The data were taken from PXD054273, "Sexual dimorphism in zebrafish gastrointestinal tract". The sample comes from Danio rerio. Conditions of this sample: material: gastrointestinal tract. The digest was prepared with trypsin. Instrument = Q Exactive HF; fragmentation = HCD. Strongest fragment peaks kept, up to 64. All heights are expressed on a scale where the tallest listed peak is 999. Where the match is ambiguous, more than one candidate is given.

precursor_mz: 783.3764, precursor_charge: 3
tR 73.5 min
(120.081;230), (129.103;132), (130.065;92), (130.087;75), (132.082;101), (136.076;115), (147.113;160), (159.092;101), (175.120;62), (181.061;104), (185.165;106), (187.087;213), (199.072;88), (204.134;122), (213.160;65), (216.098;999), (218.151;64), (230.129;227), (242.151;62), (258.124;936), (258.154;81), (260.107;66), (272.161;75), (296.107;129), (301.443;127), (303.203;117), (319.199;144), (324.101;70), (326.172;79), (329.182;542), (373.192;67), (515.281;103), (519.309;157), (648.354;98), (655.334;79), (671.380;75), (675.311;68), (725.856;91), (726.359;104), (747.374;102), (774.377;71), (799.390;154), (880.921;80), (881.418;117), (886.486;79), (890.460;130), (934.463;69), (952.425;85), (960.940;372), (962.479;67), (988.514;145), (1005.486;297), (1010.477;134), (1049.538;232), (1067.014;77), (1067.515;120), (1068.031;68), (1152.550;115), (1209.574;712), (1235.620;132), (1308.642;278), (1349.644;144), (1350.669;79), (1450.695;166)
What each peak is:
y1: 147.113
y2: 204.134
y3: 303.203
y5: 515.281
y6: 671.380
y9: 1049.538
y10: 1235.620
y11: 1349.644
y12: 1450.695
y12++: 725.856
y13++: 799.390
y14++: 880.921
y15++: 960.940
y16++: 1010.477
y17++: 1067.014
b2: 216.098
b3: 329.182
y1-H2O: 129.103
y1-NH3: 130.087
y15-NH3++: 952.425
b2-NH3: 199.072
int. LV-CO: 185.165
int. LV: 213.160
int. QL: 242.151
int. VC(+57.02): 260.107
int. C(+57.02)Y-CO: 296.107
int. C(+57.02)Y: 324.101
int. LVC(+57.02): 373.192
immonium F: 120.081
immonium Y: 136.076
immonium W: 159.092
y12++ 13C: 726.359
y14++ 13C: 881.418
y17++ 13C: 1067.515
Proposed sequence: SQLVC(+57.02)YFTNWSQYRPDVGK
Chance of being right: 99%
Other contenders: none found
Monoisotopic mass: 2347.1056 Da
Mass error: +0.8 ppm
Bond coverage: 14 of 18
Protein match: chitinase (chia.6, F1QJL0)
Peptide ends: one end was not made by the enzyme
Order not shown by the fragments: S1-Q2, S11-Y13, P15-D16